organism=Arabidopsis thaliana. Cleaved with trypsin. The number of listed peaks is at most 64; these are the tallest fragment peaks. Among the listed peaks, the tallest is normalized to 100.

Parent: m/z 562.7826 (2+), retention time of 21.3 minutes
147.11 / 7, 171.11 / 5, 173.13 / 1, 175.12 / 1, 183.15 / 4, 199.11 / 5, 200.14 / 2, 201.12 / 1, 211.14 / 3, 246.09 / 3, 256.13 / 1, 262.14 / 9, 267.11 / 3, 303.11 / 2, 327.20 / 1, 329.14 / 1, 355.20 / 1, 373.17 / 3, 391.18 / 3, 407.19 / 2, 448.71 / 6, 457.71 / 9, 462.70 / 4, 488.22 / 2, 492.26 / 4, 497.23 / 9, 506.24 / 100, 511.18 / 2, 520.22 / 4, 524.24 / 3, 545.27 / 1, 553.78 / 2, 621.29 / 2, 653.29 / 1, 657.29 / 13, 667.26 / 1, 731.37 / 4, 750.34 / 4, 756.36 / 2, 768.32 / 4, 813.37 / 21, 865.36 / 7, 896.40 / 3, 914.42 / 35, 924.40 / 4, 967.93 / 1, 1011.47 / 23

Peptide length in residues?
Peptide length = 10 residues.

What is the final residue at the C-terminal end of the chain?
It is lysine (K).

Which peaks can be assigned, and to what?
147.11  y1
262.14  y2
391.18  y3
520.22  y4
657.29  y5
329.14  y5²⁺
756.36  y6
813.37  y7
407.19  y7²⁺
914.42  y8
457.71  y8²⁺
1011.47  y9
506.24  y9²⁺
211.14  b2
373.17  y3-H2O
896.40  y8-H2O
448.71  y8-H2O²⁺
497.23  y9-H2O²⁺
183.15  a2
553.78  precursor-H2O²⁺
171.11  internal-PT-CO
199.11  internal-PT
256.13  internal-PTG
267.11  internal-HE
355.20  internal-PTGV
492.26  internal-PTGVH
621.29  internal-PTGVHE

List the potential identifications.
IPTGVHEEDK
Certainty: secure